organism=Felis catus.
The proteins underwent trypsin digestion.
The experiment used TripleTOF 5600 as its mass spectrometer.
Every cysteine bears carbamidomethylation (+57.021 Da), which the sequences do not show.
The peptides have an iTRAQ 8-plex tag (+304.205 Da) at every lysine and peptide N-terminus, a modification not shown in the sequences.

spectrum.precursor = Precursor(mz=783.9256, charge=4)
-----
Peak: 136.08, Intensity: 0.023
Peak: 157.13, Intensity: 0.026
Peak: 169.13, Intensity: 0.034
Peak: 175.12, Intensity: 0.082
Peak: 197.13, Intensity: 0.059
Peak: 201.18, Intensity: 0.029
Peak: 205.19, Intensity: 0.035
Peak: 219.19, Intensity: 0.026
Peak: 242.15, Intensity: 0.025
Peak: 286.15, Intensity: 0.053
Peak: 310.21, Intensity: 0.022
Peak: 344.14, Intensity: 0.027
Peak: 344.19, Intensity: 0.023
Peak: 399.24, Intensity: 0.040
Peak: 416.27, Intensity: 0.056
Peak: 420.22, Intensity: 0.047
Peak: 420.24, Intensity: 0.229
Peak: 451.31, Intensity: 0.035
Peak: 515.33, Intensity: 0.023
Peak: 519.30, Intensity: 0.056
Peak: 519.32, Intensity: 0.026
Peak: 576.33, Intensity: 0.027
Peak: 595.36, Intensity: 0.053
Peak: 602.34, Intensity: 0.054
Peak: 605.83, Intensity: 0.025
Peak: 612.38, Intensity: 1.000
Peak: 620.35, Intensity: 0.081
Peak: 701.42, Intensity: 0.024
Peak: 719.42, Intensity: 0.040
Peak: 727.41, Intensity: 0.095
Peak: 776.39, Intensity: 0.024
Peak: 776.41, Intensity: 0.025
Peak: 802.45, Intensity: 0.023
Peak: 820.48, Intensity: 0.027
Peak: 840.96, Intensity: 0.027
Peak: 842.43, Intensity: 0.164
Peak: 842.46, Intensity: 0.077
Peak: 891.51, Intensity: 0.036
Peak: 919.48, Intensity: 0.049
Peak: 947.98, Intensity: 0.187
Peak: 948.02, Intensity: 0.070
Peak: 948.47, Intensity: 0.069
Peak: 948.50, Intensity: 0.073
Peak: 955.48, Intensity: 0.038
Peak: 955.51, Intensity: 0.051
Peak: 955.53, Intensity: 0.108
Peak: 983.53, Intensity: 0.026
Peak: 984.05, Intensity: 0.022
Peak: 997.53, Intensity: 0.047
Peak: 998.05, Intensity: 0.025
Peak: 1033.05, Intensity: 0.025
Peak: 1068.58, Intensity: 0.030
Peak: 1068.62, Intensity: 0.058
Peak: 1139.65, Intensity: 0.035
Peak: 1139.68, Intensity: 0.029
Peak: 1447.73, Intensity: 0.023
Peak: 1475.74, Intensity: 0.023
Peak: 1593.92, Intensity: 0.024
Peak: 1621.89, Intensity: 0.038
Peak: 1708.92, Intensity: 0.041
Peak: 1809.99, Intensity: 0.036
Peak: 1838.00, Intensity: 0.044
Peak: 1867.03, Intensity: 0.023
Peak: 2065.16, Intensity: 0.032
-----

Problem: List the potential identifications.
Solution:
1. DVTVTAYRPLGGSSEGVALLDDPVIQR (confidence 99%)

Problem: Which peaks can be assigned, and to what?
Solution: 136.08 imm(Y) | 169.13 PV-CO internal | 175.12 y1 | 197.13 PV internal | 242.15 IQ internal | 286.15 y2-NH3 | 399.24 y3-NH3 | 416.27 y3 | 420.24 b1 | 515.33 y4 | 519.30 b2 | 595.36 y5-NH3 | 602.34 b3-H2O | 605.83 b8 2+ | 612.38 y5 | 620.35 b3 | 701.42 b4-H2O | 719.42 b4 | 727.41 y6 | 802.45 b5-H2O | 820.48 b5 | 842.43 y7 | 891.51 b6 | 919.48 b15 2+ | 947.98 b16 2+ | 955.53 y8 | 997.53 b17 2+ | 1033.05 b18 2+ | 1068.62 y9 | 1139.65 y10 | 1621.89 b13 | 1708.92 b14

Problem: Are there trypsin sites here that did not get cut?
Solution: No.

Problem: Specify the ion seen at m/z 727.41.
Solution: The peak at m/z 727.41 comes from y6, that is, the last 6 residues (DPVIQR), charge 1+.

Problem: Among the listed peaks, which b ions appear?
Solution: b1, b2, b3, b4, b5, b6, b8, b13, b14, b15, b16, b17 and b18.

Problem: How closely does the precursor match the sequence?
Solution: The error is -1.2 ppm, given a calculated m/z of 783.9265.